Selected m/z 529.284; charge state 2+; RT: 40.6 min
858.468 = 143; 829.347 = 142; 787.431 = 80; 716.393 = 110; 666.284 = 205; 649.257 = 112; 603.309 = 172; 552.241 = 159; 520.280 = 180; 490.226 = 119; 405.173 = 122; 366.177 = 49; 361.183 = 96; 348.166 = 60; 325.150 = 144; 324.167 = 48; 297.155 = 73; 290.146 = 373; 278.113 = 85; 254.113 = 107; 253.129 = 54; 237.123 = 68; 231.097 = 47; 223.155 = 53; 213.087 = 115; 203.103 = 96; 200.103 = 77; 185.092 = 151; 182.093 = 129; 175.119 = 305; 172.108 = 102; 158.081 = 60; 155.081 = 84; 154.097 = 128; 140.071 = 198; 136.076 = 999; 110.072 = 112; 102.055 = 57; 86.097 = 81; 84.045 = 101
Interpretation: QAAALIEGER
ID confidence: high, 99%
Elemental formula: C44H76N14O16
Theoretical neutral mass: 1056.5564 Da
Explained intensity: 38%
Bonds covered: 7 of 9
From protein: GAF domain protein (PBR_0178, D8DZX1)
Position in protein: 14-23
Protein's organism: Segatella baroniae
Observed mass: 1056.553 Da
Order not shown by the fragments: Q1-A2, G8-E9
Peak identities:
| m/z | ion |
|---|---|
| 175.119 | y1 |
| 361.183 | y3 |
| 490.226 | y4 |
| 603.309 | y5 |
| 716.393 | y6 |
| 787.431 | y7 |
| 858.468 | y8 |
| 200.103 | b2 |
| 182.093 | b2-H2O |
| 253.129 | b3-H2O |
| 254.113 | b3-NH3 |
| 324.167 | b4-H2O |
| 325.150 | b4-NH3 |
| 172.108 | a2 |
| 520.280 | precursor-H2O++ |
| 84.045 | imm(E-H2O) |
| 86.097 | imm(L/I) |
| 102.055 | imm(E) |
Likely also present: ETYNFDDR/2 at m/z 530.22, with b2 231.097, y2 290.146, y3 405.173, y4 552.241, y5 666.284, y6 829.347

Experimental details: Taxon: Segatella baroniae B14. Protein extraction, SDS-PAGE, in-gel tryptic digest, STAGE tips; nano-LC (C18, 110 min gradient) on Q Exactive HF-X, label-free quantification with MaxQuant. Recorded for this sample: strain: B14; material: cells; medium: M2-B. Proteins were digested with trypsin. The fragmentation method was HCD.